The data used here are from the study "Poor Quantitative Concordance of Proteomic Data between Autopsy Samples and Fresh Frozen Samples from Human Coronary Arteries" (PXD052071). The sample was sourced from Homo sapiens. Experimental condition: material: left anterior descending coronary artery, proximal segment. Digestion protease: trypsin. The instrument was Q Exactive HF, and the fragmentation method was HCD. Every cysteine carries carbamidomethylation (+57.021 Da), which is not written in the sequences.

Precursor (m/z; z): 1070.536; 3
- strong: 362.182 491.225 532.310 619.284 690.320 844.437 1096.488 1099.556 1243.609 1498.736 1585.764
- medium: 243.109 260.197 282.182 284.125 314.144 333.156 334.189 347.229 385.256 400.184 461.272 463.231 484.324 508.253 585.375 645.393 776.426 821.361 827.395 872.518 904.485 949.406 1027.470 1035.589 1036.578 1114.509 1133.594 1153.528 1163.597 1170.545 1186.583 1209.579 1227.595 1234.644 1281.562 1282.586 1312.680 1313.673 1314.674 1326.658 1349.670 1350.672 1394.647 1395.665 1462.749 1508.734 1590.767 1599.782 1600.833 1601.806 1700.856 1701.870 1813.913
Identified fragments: y3+ +PIR 385.256, y8+ 844.437, y11+ +PSA 1099.556, y12+ +S 1186.583, y13+ +G 1243.609, y16+ +PSA 1498.736, y17+ +S 1585.764, b11-NH3+ 1096.488, b12-NH3+ 1209.579, int(PSAGS) 400.184
Candidates:
1. ANNNIDALEASIVISVSPSAGSPSAPGSSMPIR 0.60